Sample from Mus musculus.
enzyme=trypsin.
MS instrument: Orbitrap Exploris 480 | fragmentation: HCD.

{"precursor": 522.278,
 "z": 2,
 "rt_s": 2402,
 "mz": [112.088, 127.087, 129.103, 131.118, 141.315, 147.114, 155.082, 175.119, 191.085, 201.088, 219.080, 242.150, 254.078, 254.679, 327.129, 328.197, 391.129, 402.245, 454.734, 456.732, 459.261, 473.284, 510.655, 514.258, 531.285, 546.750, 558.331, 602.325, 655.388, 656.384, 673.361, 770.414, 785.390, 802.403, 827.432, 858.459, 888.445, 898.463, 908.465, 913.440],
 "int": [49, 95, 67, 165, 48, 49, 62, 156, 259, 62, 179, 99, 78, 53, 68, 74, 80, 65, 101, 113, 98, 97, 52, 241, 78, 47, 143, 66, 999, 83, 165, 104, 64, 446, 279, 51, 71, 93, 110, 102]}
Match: LQEAEANLR (0.99)
Modified residues: none | Molecular formula: C43H74N14O16 | Calculated monoisotopic mass: 1042.5407 Da | Explained intensity: 26% | Cleavages seen: 6 of 8 | Source protein: Rho GTPase-activating protein 45 (Arhgap45, Q3TBD2) | Organism: Mus musculus | Neutral mass: 1042.541 Da
What each peak is:
175.119  y1
402.245  y3
473.284  y4
602.325  y5
673.361  y6
802.403  y7
242.150  b2
913.440  y8-NH3
456.732  y8-H2O²⁺
112.088  imm R-NH3